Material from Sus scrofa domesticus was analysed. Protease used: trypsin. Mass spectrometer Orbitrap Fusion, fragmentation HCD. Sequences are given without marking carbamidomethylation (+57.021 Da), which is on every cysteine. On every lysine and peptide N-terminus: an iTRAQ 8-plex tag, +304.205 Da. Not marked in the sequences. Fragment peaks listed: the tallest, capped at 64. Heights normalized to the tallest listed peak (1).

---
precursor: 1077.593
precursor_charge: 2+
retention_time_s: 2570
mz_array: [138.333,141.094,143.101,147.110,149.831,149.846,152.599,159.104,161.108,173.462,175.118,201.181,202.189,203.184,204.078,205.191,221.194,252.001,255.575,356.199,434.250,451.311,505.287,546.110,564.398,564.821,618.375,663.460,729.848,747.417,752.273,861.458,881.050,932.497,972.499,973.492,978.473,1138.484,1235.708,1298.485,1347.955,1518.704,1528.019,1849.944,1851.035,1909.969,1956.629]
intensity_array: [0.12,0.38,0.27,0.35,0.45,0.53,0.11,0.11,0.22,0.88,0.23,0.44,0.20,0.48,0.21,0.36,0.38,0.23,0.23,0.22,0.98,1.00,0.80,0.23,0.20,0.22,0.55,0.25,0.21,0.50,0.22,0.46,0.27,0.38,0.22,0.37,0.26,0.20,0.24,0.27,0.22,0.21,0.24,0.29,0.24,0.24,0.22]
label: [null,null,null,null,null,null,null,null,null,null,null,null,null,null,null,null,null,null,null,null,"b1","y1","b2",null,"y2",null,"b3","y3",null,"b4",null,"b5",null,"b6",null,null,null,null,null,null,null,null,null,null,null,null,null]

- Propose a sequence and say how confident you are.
  EALENANTNTEVLK
Estimated probability: 99%

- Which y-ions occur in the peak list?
  y1, y2 and y3.

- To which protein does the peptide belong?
  Charged multivesicular body protein 4B (CHMP4B, A0A8D1RU63), residues 94 to 107.

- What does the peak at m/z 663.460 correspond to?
  Ion: y3. m/z: 663.460. Corresponds to the last 3 residues (VLK), charge 1+.

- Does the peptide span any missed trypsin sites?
  None.